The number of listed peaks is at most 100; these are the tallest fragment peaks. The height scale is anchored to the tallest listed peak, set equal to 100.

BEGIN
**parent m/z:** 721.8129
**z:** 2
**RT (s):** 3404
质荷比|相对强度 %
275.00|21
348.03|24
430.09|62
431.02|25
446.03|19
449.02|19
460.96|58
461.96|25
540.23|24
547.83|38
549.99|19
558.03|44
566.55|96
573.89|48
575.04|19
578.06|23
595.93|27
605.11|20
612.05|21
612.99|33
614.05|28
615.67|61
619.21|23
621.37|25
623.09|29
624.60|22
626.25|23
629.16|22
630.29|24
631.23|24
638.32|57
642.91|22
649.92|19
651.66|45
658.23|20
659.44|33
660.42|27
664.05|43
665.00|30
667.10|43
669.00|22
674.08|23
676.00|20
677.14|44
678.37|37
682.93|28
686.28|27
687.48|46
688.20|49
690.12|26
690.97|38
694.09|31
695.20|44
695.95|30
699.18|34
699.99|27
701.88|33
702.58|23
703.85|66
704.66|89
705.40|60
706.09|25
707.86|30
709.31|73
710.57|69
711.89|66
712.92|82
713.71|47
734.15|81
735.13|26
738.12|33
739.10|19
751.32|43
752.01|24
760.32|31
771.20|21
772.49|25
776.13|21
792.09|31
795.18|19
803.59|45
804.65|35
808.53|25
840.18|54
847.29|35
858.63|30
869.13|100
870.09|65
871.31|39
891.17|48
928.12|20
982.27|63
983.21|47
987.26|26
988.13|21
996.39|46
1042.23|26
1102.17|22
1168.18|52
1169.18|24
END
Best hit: NC[+57.0215]WIMADGFSGGK
Confidence: 0.98
Chemical formula: C62H91N17O19S2 | Error: -0.4 ppm | Explained intensity: 22% | Bond coverage: 7 of 12 | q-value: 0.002 | Observed mass: 1441.611 Da
Annotation: y9 (869.13), prec-18(2+) (712.92), y9+i (870.09), y10 (982.27), b3 (460.96), y11 (1168.18), b7 (891.17), b4 (573.89), y10+i (983.21), y7 (667.10), y8 (738.12), b3+i (461.96), y11+i (1169.18), y4 (348.03), b2 (275.00), b6 (776.13), y8+i (739.10), b4+i (575.04)

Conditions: The sample was digested using trypsin. Fragmentation was done with CID. Fragment m/z values are accurate only to about 0.5.